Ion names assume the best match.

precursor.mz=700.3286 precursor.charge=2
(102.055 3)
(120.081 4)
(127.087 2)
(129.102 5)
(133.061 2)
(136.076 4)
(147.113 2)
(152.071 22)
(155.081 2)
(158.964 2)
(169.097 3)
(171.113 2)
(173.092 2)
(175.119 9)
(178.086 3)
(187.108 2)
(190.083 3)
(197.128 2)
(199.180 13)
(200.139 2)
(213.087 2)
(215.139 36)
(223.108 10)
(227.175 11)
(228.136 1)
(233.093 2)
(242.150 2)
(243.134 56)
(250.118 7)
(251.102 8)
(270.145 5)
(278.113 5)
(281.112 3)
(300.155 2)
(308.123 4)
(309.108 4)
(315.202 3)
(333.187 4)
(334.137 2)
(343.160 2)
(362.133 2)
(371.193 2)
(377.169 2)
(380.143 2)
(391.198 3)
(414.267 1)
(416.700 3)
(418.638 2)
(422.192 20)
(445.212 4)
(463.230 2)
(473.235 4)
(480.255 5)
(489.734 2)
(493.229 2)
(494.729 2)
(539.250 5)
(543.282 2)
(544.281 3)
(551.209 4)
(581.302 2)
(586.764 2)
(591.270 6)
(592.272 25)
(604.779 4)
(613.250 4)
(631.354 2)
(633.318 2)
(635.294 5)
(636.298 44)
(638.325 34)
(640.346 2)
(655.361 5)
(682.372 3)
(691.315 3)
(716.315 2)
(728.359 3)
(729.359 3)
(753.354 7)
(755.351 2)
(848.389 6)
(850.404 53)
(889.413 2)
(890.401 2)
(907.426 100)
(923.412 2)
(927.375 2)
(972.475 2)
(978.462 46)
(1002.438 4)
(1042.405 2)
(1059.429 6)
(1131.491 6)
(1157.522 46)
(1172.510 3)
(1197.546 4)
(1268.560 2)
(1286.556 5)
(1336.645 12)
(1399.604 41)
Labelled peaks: no ion series assigned
Match: unknown

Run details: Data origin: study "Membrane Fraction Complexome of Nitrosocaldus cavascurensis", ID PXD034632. Sample organism: Candidatus Nitrosocaldus cavascurensis. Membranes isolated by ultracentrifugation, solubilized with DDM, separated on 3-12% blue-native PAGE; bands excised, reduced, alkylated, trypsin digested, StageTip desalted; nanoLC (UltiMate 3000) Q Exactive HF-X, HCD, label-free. Conditions of this sample: material: cell membrane fraction; medium: freshwater medium with 1 mM ammonium chloride and 1 mM pyruvate; setting: bioreactor batch culture at 68 °C, pH 7.0; extract: n-dodecyl-beta-D-maltoside solubilized membrane proteins, blue-native PAGE gel bands. The digesting enzyme was trypsin. Where isotope peaks gave a fragment's charge, it was converted to its singly charged m/z.